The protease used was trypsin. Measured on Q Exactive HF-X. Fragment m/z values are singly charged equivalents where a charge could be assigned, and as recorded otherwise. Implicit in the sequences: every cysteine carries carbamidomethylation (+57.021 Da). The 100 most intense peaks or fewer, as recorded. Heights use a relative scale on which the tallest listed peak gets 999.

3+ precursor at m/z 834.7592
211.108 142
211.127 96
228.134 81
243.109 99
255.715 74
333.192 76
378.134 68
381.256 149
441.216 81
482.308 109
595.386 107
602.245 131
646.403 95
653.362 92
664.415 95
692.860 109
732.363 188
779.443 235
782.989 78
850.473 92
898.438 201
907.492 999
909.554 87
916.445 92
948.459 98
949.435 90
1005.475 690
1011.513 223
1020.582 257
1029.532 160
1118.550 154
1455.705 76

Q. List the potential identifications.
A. QLTEM[Oxidation]LPSILNQLGADS[Phospho]LTSLR[Label:13C(6)] (prob. 0.98)

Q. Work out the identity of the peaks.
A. 228.134 internal-LN, 243.109 internal-NQ, 378.134 internal-TEM[Oxidation], 381.256 y3, 482.308 y4, 595.386 y5, 602.245 b5-NH3, 653.362 internal-PSILNQ, 664.415 y6-H3PO4, 732.363 b6, 779.443 y7-H3PO4, 850.473 y8-H3PO4, 898.438 b8-H2O, 907.492 y9-H3PO4, 916.445 b8, 948.459 y8, 1005.475 y9, 1011.513 b9-H2O, 1020.582 y10-H3PO4, 1029.532 b9, 1118.550 y10, 1455.705 y13-H2O

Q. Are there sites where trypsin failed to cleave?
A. Zero missed sites.